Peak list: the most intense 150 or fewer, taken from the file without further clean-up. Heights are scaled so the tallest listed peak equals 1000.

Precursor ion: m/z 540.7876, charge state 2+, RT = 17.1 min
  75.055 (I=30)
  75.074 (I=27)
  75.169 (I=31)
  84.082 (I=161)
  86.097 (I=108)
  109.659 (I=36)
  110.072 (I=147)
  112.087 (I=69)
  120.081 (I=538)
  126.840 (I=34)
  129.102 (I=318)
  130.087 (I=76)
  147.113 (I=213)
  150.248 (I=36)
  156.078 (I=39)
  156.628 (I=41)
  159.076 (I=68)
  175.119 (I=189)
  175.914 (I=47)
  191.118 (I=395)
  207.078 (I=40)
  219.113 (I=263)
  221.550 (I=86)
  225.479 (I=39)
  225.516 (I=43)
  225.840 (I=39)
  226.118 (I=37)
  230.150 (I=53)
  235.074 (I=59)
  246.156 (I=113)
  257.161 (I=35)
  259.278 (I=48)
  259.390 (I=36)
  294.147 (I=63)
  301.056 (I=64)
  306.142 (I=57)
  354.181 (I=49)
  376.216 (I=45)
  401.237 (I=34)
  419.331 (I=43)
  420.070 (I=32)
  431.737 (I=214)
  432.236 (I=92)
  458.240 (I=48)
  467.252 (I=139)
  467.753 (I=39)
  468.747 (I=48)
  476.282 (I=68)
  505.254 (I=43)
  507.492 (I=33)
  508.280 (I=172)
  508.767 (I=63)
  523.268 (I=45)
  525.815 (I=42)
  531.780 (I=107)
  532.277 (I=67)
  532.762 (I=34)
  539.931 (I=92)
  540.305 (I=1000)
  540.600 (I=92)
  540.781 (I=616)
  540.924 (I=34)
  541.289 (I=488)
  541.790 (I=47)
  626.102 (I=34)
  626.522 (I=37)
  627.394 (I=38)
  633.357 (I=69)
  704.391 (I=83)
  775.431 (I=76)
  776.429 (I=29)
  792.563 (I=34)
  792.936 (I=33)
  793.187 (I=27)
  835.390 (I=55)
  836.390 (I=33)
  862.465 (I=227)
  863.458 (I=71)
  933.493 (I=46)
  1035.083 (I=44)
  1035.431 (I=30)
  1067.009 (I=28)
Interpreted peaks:
147.11	y1
376.22	y4
505.25	y5
633.36	y6
704.39	y7
775.43	y8
862.47	y9
431.74	y9²⁺
933.49	y10
467.25	y10²⁺
219.11	b2
306.14	b3
129.10	y1-H2O
130.09	y1-NH3
230.15	y2-H2O
458.24	y10-H2O²⁺
191.12	a2
531.78	precursor-H2O²⁺
159.08	internal AS
84.08	Imm-K-NH3
120.08	Imm-F
432.24	y9²⁺ iso1
467.75	y10²⁺ iso1
532.28	precursor-H2O²⁺ iso1
776.43	y8 iso1
Plausible peptides:
#1 FASAAKEGATK - firm
Elemental formula: C47H77N13O16 | Monoisotopic mass: 1079.5611 Da | Matched intensity: 41% | Cleavages seen: 8 of 10 | Protein's organism: Homo sapiens | Precursor neutral mass: 1079.561 Da

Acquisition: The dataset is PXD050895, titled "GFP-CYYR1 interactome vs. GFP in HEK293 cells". Source organism: Homo sapiens. The study asks which proteins interact with the previously uncharacterised protein CYYR1. HEK293 cells were transfected with GFP-CYYR1 or GFP alone, and lysates were purified on GFP-Trap resin and compared by label-free quantitative proteomics, with five biological replicates per condition. The proteins had been digested by trypsin. MS2 spectra: HCD, acquired on Q Exactive HF-X.